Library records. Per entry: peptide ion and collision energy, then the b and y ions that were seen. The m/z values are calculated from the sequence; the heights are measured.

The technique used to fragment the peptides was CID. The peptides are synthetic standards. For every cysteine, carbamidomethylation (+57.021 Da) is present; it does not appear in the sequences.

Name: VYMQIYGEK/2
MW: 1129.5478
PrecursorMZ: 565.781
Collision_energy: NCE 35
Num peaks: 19
248.624 1 y4^2+
263.139 28 b2
276.155 1 y2
305.166 1 y5^2+
333.177 13 y3
369.195 1 y6^2+
394.180 5 b3
434.715 16 y7^2+
496.240 16 y4
516.247 10 y8^2+
522.238 5 b4
609.324 11 y5
635.322 10 b5
737.383 25 y6
798.385 10 b6
855.407 1 b7
868.423 100 y7
984.450 5 b8
1031.487 7 y8

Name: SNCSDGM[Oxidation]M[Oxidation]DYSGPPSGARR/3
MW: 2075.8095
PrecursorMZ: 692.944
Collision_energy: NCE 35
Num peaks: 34
202.082 2 b2
230.143 1 y4^2+
273.659 1 y5^2+
322.185 2 y6^2+
331.220 1 y2
362.113 6 b3
370.712 6 y7^2+
399.222 8 y8^2+
402.257 1 y3
442.738 6 y9^2+
449.145 1 b4
459.279 1 y4
524.270 14 y10^2+
546.311 4 y5
564.172 8 b5
581.784 8 y11^2+
621.193 4 b6
643.363 7 y6
655.301 12 y12^2+
728.819 6 y13^2+
740.416 2 y7
757.330 44 y14^2+
768.229 2 b7
797.438 3 y8
814.843 43 y15^2+
858.359 94 y16^2+
915.264 2 b8
938.375 100 y17^2+
951.856 1 b18^2+
995.396 1 y18^2+
1030.291 2 b9
1047.533 1 y10
1280.386 1 b11
1434.461 1 b13

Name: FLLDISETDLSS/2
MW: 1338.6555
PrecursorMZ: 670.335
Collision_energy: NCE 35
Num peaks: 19
193.082 2 y2
261.160 6 b2
306.166 2 y3
374.244 9 b3
421.193 5 y4
489.271 14 b4
522.241 14 y5
602.355 100 b5
651.283 46 y6
689.387 9 b6
738.315 71 y7
818.429 14 b7
851.399 9 y8
919.477 7 b8
966.426 19 y9
1034.504 4 b9
1079.510 5 y10
1147.588 19 b10
1234.620 6 b11

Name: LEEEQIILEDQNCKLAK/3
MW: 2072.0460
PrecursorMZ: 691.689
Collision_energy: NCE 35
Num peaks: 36
218.150 1 y2
230.168 1 y4^2+
243.134 7 b2
310.183 1 y5^2+
331.234 1 y3
367.205 1 y6^2+
372.177 1 b3
431.234 1 y7^2+
459.329 1 y4
488.748 3 y8^2+
501.219 2 b4
553.269 2 y9^2+
609.811 5 y10^2+
619.360 1 y5
629.278 2 b5
666.353 9 y11^2+
722.895 6 y12^2+
733.403 1 y6
742.362 2 b6
786.924 11 y13^2+
851.446 13 y14^2+
855.446 1 b7
861.461 1 y7
915.967 100 y15^2+
928.459 2 b15^2+
963.977 1 b16^2+
968.530 1 b8
976.488 1 y8
980.488 12 y16^2+
1097.573 1 b9
1105.531 1 y9
1212.599 1 b10
1218.615 1 y10
1331.699 1 y11
1340.658 1 b11
1614.732 1 b13

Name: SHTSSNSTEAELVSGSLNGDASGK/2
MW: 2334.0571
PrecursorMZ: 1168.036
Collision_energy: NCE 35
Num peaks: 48
326.146 1 b3
362.203 4 y4
413.178 1 b4
477.230 2 y5
500.210 1 b5
534.252 5 y6
614.253 4 b6
648.295 10 y7
667.333 1 y14^2+
672.307 1 b13^2+
701.285 3 b7
744.334 1 b15^2+
761.379 7 y8
767.373 1 y16^2+
787.850 1 b16^2+
802.333 2 b8
844.392 1 b17^2+
848.411 8 y9
861.413 1 y18^2+
901.414 1 b18^2+
905.432 25 y10
929.924 1 b19^2+
931.375 15 b9
992.464 100 y11
1002.412 16 b10
1005.467 1 y21^2+
1022.956 1 b21^2+
1066.472 1 b22^2+
1091.533 35 y12
1094.983 1 b23^2+
1124.520 5 y23^2+
1131.455 28 b11
1204.617 30 y13
1244.539 31 b12
1333.659 16 y14
1343.607 82 b13
1404.697 27 y15
1430.639 13 b14
1487.661 5 b15
1533.739 10 y16
1574.693 3 b16
1634.787 7 y17
1687.777 6 b17
1721.819 9 y18
1801.820 6 b18
1835.862 4 y19
1922.894 4 y20
1973.868 9 b20

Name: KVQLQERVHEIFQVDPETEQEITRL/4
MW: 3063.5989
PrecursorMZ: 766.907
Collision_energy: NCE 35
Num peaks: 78
228.171 1 b2
235.160 1 b4^2+
288.203 4 y2
294.843 1 b7^3+
299.190 1 b5^2+
316.192 1 y5^2+
327.866 1 b8^3+
356.229 1 b3
363.711 1 b6^2+
380.222 1 y6^2+
389.251 7 y3
416.567 1 b10^3+
454.261 1 b11^3+
469.313 1 b4
491.296 1 b8^2+
495.267 2 y8^2+
502.335 11 y4
503.284 3 b12^3+
545.970 8 b13^3+
559.788 1 y9^2+
559.825 1 b9^2+
578.993 8 b14^3+
597.372 1 b5
608.314 14 y10^2+
617.336 71 b15^3+
624.346 2 b10^2+
631.377 9 y5
649.686 4 b16^3+
665.828 3 y11^2+
680.888 2 b11^2+
692.701 21 b17^3+
695.348 1 y17^3+
715.362 2 y12^2+
726.383 14 b18^3+
726.414 14 b6
728.371 2 y18^3+
754.423 5 b12^2+
759.436 7 y6
769.397 1 b19^3+
779.391 1 y13^2+
780.405 1 y19^3+
812.084 20 b20^3+
818.452 7 b13^2+
823.419 1 y20^3+
852.926 1 y14^2+
855.098 45 b21^3+
866.105 4 y21^3+
867.986 17 b14^2+
882.516 1 b7
888.479 4 y7
892.792 67 b22^3+
903.800 1 y22^3+
909.468 1 y15^2+
925.500 100 b15^2+
926.475 75 b23^3+
946.486 1 y23^3+
978.509 84 b24^3+
979.509 86 y24^3+
981.584 1 b8
989.526 3 y8
1038.547 14 b17^2+
1042.518 1 y17^2+
1089.071 3 b18^2+
1092.053 1 y18^2+
1118.569 1 y9
1118.643 1 b9
1153.592 6 b19^2+
1215.622 4 y10
1217.622 2 b20^2+
1234.624 1 y20^2+
1247.686 1 b10
1282.143 1 b21^2+
1298.654 1 y21^2+
1330.649 1 y11
1360.770 1 b11
1389.209 1 b23^2+
1429.717 1 y12
1849.992 1 b15

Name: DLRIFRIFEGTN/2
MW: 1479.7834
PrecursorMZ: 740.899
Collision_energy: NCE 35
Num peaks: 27
229.118 1 b2
234.108 1 y2
291.130 1 y3
385.219 1 b3
401.240 1 b6^2+
420.173 1 y4
457.782 1 b7^2+
492.251 1 y8^2+
498.303 1 b4
531.316 1 b8^2+
567.241 1 y5
595.838 6 b9^2+
624.348 1 b10^2+
626.844 4 y10^2+
645.372 1 b5
674.872 41 b11^2+
680.325 1 y6
683.385 100 y11^2+
801.473 1 b6
836.426 1 y7
914.557 1 b7
983.495 1 y8
1061.625 1 b8
1096.579 2 y9
1190.668 1 b9
1247.690 1 b10
1365.764 1 y11